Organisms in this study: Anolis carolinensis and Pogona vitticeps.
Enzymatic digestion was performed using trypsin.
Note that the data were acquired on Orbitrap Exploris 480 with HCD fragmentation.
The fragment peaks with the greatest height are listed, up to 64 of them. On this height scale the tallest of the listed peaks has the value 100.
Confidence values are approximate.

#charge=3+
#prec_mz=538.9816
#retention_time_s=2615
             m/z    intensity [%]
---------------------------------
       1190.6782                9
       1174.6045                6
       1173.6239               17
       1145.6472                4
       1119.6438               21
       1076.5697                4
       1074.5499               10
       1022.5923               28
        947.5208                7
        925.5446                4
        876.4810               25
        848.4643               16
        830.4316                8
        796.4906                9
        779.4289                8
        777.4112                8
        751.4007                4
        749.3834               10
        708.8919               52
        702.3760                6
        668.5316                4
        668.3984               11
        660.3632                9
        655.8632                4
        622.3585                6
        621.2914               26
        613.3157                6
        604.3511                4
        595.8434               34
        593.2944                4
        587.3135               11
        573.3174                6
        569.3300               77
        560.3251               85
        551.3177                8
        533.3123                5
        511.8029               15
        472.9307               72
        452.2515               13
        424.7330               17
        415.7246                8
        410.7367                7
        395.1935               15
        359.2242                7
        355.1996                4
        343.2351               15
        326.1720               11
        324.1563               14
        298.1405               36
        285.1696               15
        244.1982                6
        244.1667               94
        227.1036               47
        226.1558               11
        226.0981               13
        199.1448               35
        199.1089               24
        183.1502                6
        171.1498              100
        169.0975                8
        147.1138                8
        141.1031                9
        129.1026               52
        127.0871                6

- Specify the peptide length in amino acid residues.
  15 amino acid residues.

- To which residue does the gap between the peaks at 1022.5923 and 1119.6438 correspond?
  Observed 97.0515, residue mass 97.0528, matched to proline (P).

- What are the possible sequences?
  VVPEAPPEKVPEVPK
P(correct): 90%

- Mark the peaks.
    129.1026 y1-H2O
  141.1031 internal AP-CO
  147.1138 y1
  169.0975 internal AP
  171.1498 a2
  199.1089 internal PE-CO
  199.1448 b2
  226.1558 y2-H2O
  227.1036 internal PE
  244.1667 y2
  285.1696 y5²⁺
  298.1405 internal PEA
  324.1563 internal PPE
  326.1720 internal VPE
  343.2351 y3
  355.1996 internal PEK
  395.1935 internal PEAP
  452.2515 internal PPEK
  472.9307 y13³⁺
  511.8029 y9²⁺
  551.3177 y5-H2O
  560.3251 y10²⁺
  569.3300 y5
  595.8434 y11²⁺
  621.2914 internal PEAPPE
  660.3632 y12²⁺
  668.3984 y6
  708.8919 y13²⁺
  796.4906 y7
  925.5446 y8
  947.5208 b9
  1022.5923 y9
  1119.6438 y10
  1190.6782 y11